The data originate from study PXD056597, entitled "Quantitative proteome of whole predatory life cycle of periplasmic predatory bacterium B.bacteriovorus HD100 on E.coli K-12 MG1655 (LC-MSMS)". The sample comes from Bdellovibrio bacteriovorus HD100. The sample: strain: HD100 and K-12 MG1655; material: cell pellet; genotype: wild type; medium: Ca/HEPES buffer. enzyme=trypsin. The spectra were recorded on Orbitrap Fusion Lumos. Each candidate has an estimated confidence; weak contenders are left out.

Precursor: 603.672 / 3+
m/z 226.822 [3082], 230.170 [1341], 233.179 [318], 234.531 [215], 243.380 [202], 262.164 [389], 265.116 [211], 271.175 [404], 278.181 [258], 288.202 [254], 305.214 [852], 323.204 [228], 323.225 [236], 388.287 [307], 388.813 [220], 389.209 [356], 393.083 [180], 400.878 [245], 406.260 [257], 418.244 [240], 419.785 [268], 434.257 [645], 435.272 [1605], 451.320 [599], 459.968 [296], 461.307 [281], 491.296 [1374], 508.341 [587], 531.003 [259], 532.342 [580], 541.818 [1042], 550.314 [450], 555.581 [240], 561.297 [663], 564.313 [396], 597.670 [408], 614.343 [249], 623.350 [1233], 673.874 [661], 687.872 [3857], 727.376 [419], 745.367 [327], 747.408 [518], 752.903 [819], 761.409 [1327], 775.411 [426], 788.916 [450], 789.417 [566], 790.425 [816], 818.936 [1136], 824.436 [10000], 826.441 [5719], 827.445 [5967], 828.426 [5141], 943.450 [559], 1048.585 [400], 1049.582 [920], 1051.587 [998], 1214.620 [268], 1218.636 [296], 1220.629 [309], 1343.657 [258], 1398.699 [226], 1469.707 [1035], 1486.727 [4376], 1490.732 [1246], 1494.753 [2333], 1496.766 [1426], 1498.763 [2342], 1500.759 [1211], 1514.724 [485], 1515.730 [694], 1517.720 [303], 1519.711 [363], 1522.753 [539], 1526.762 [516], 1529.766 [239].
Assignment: (tmtpro)-EK(tmtpro)DTYEFIR, 0.99
Modified residues: a TMTpro tag on the N-terminus and a TMTpro tag on K2 | Chemical formula: C70[13C]14H131N15[15N]4O24 | Share of listed intensity explained: 25% | Bond coverage: 7 of 8 | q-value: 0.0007 | Protein: Molecular chaperone, Hsp70 family (hsp, Q6MI83) | Location: 270-278 | Organism: Bdellovibrio bacteriovorus | Order not shown by the fragments: I8-R9
Peak assignments:
* 828.426 = y6
* 687.872 = b6++
* 435.272 = y3
* 491.296 = b3++
* 761.409 = b7++
* 623.350 = b5++
* 541.818 = b4++
* 305.214 = tag ion
* 434.257 = b1
* 943.450 = y7
* 727.376 = y5
* 597.670 = p-H2O+++
* 271.175 = y2-NH3
* 564.313 = y4
* 406.260 = a1
* 288.202 = y2
* 614.343 = b5-H2O++
* 418.244 = y3-NH3